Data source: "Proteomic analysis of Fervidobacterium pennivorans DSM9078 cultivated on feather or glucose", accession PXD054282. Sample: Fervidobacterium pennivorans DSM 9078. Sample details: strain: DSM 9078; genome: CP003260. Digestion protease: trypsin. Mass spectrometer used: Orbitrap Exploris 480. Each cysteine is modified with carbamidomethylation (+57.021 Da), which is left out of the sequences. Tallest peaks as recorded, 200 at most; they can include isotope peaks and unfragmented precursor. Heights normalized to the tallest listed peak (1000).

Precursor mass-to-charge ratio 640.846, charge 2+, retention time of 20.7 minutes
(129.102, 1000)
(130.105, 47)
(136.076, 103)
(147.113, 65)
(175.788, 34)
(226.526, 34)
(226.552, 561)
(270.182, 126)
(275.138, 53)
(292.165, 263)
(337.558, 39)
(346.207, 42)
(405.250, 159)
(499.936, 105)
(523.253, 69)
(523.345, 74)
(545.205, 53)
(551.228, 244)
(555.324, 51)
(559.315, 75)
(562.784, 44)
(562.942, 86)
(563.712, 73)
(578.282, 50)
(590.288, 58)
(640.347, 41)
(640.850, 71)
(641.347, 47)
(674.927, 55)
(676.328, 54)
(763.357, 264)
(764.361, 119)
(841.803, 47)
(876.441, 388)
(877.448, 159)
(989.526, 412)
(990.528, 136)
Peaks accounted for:
y1-H2O 129.102
y1-H2O+i 130.105
imm(Y) 136.076
y1 147.113
b2-NH3 275.138
b2 292.165
y3 346.207
b3 405.250
y10²⁺ 559.315
parent²⁺ 640.850
parent²⁺+i 641.347
y6 676.328
y7 763.357
y7+i 764.361
y8 876.441
y8+i 877.448
y9 989.526
y9+i 990.528
Candidate sequences:
1. YKIISSQDAQK - 0.99
Mods: none; Formula: C56H93N15O19; Calculated mass: 1279.6772 Da; Bond coverage: 7 of 10; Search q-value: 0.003; Protein match: ABC-type dipeptide transport system, periplasmic component (Ferpe_1837, H9UEE5); Taxon: Fervidobacterium pennivorans; Peptide ends: one end was not made by the enzyme; Order not fixed by the main ion series: S6-D8, A9-Q10